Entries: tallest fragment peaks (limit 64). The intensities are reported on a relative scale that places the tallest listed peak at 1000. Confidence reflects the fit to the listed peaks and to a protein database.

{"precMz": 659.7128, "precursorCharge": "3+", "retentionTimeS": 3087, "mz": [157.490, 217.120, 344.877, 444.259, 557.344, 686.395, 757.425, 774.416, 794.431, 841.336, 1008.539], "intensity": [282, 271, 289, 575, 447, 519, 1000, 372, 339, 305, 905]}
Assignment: VPTPNVSVVDLVAELARPT, very likely
Formula: C88H149N23O28
Monoisotopic mass: 1976.0942 Da
Intensity explained: 70%
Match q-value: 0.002
Termini: one end was not made by the enzyme
Assigned peaks: 217.120 y2, 444.259 y4, 557.344 y5, 686.395 y6, 757.425 y7, 1008.539 b10

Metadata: Sample species: Desulfofundulus sp. TPOSR. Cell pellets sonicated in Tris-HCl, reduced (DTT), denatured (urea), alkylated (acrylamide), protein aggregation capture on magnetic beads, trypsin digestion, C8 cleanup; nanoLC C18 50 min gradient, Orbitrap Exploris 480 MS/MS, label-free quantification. The sample: strain: TPOSR (DSM 110707); genome: GCF_011393055.1; material: cells; treatment: methanol (20 mM) as electron donor; time: mid-exponential phase. The peptides come from proteins digested with trypsin. Data were collected with HCD fragmentation on Orbitrap Exploris 480.